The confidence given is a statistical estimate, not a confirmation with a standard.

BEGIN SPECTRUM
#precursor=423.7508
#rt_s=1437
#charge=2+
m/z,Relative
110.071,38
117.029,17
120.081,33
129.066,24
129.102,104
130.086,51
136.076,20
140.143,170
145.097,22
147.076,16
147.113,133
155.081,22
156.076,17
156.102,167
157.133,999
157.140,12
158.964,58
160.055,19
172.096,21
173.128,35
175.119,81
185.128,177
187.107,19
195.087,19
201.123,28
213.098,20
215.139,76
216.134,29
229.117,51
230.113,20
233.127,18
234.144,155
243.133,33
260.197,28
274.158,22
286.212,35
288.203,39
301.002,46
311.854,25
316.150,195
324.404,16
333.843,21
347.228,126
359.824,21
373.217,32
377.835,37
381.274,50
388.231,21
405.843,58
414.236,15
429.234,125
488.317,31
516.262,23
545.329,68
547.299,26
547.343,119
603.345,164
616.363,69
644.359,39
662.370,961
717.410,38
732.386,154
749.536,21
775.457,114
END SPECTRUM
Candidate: AIDK[Lactyl]LSK
Probability correct: 70%
Neutral mass: 845.487 Da
Peak labels:
157.133: a(2)
662.370: y(5)
316.150: internal-DK[Lactyl]
185.128: b(2)
234.144: y(2)
147.113: y(1)
347.228: y(3)
429.234: internal-IDK[Lactyl]
547.343: y(4)
775.457: y(6)
129.102: y(1)-18
130.086: y(1)-17
229.117: internal-ID
644.359: y(5)-18
173.128: internal-LS-28
216.134: y(2)-18
201.123: internal-LS
516.262: internal-DK[Lactyl]LS
388.231: y(6)^2

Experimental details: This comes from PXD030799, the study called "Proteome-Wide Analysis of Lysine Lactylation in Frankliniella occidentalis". The sample is from Frankliniella sp. BIOUG14947-G11. Digestion was done with trypsin. Tandem mass spectra were obtained on Q Exactive HF by means of HCD fragmentation.